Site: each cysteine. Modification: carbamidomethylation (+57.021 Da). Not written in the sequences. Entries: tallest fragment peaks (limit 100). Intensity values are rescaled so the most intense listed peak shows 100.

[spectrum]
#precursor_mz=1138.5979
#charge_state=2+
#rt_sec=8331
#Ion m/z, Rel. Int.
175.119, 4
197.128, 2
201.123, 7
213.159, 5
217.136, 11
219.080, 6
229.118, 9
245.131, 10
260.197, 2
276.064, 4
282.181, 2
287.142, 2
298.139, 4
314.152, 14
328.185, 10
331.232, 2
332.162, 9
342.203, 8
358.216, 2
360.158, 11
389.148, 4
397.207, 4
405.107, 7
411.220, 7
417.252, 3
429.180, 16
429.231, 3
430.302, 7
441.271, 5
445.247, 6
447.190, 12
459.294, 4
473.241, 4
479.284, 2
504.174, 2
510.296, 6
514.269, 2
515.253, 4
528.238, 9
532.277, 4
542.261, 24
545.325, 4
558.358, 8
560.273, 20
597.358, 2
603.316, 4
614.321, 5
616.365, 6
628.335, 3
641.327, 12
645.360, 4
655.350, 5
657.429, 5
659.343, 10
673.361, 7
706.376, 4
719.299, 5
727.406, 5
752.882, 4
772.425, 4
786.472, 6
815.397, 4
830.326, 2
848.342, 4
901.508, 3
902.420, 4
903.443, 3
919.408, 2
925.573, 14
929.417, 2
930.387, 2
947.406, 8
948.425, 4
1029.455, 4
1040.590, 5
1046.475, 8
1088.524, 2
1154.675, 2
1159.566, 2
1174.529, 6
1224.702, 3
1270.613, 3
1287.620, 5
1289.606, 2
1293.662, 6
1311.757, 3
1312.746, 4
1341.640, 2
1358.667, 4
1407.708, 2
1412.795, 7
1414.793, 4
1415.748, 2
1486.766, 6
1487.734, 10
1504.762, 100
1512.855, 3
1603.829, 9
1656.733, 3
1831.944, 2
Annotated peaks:
y_3+ 331.232
y_4+ 459.294
y_5+ 558.358
y_6+ 657.429
y_7+ 786.472
y_8+ 901.508
y_12+ 1293.662
y_13+ 1407.708
y_14+ 1504.762
y_14++ 752.882
y_15+ 1603.829
y_17+ 1831.944
b_2+ 201.123
b_3+ 332.162
b_4+ 445.247
b_5+ 560.273
b_6+ 673.361
b_7+ 772.425
y_14-H2O+ 1486.766
y_14-NH3+ 1487.734
b_3-H2O+ 314.152
b_5-H2O+ 542.261
b_6-H2O+ 655.350
b_13-NH3+ 1358.667
a_4+ 417.252
a_5+ 532.277
a_6+ 645.360
int(VP) 197.128
int(LV) 213.159
int(MI-CO) 217.136
int(SM) 219.080
int(ID) 229.118
int(MI) 245.131
int(DLV) 328.185
int(IDL) 342.203
int(MID) 360.158
int(IDLV) 441.271
int(SMID) 447.190
int(MIDL) 473.241
Sequences that fit: {"LSMIDLVPNGSTFDEVVQLAK": "confident, 99%"}
Modifications: none | Monoisotopic mass: 2275.1770 Da | Bonds covered: 14 of 20 | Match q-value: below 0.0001

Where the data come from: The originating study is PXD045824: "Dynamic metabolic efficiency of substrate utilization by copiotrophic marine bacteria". The study's record names Alteromonas macleodii and Ruegeria pomeroyi DSS-3. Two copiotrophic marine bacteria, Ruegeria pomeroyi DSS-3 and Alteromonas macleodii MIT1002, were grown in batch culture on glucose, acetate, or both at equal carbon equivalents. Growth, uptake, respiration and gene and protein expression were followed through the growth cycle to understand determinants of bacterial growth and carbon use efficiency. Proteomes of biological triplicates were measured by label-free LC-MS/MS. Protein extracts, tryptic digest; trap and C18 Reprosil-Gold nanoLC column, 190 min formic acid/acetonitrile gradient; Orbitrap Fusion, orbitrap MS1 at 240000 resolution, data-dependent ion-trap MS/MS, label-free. Recorded for this sample: strain: DSS-3; material: cells; medium: glucose + acetate. Digested with trypsin. Data acquired on Orbitrap Fusion.